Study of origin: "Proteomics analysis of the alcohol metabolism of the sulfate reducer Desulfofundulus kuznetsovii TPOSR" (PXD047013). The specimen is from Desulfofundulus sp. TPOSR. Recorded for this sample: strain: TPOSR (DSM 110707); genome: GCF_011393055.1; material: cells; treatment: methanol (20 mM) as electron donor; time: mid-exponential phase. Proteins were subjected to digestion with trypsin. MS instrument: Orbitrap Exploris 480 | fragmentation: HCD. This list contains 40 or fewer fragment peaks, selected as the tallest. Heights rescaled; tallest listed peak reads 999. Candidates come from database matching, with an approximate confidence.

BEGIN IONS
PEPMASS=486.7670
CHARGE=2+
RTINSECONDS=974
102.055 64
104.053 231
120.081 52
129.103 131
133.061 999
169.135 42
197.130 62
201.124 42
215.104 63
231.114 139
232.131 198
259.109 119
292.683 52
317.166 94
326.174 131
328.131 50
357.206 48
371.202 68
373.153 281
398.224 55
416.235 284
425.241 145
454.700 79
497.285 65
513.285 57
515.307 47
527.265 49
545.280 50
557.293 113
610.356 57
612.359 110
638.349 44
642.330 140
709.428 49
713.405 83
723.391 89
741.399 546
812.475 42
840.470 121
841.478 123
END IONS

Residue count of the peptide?
Number of residues: 9.

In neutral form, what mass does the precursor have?
971.519 Da. Working: subtract the proton mass 1.00728 from the m/z, then multiply by 2.

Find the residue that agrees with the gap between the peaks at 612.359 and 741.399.
gap=129.040; residue=glutamate (E); residue mass=129.043

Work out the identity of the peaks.
133.061 → y1 +N
232.131 → y2 +V
557.293 → y5 +PVE
841.478 → y8 +GKV
317.166 → b3 +MGK
416.235 → b4 +V
513.285 → b5 +P
612.359 → b6 +V
741.399 → b7 +E
371.202 → b7++
840.470 → b8 +V
215.104 → y2-NH3
638.349 → y6-H2O
398.224 → b4-H2O
723.391 → b7-H2O
713.405 → a7
812.475 → a8
169.135 → internal VP-CO
197.130 → internal VP
326.174 → internal PVE
425.241 → internal VPVE
102.055 → imm(E)
104.053 → imm(M)

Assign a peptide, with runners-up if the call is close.
MGKVPVEVN
Posterior probability: 0.99